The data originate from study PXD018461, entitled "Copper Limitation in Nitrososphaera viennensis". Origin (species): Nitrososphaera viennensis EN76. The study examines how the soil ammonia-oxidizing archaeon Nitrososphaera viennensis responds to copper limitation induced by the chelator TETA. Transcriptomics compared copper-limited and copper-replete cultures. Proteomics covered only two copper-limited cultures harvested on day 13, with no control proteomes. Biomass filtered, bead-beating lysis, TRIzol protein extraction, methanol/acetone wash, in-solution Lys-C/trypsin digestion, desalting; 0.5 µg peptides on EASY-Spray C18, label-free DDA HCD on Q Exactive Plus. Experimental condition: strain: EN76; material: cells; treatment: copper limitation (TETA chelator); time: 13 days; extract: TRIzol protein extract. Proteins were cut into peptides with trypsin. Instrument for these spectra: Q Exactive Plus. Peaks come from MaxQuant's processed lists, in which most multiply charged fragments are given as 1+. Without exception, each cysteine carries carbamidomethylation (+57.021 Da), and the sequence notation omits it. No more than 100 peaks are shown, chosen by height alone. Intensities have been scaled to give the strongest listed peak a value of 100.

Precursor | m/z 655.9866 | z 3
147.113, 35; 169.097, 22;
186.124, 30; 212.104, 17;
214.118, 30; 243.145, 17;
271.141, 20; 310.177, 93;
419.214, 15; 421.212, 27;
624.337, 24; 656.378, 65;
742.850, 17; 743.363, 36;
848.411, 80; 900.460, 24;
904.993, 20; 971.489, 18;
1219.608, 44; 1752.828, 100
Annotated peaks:
147.113  y1
310.177  y2
624.337  y5
900.460  y7
971.489  y8
1219.608  y10
742.850  y13²⁺
1752.828  y16
214.118  b3
271.141  b4
848.411  b10
421.212  y3-H2O
186.124  a3
243.145  a4
212.104  internal-PN
Possible identities:
  GGVGPNAGHTFAFEGKEYK (0.99)
Theoretical neutral mass: 1964.9381 Da
Precursor mass error: -0.1 ppm
Explained intensity: 78%
Backbone bonds with an ion: 10 of 18
Protein match: Adenylosuccinate synthetase (purA, A0A060HL88)
Taxon: Nitrososphaera viennensis
Neutral mass: 1964.938 Da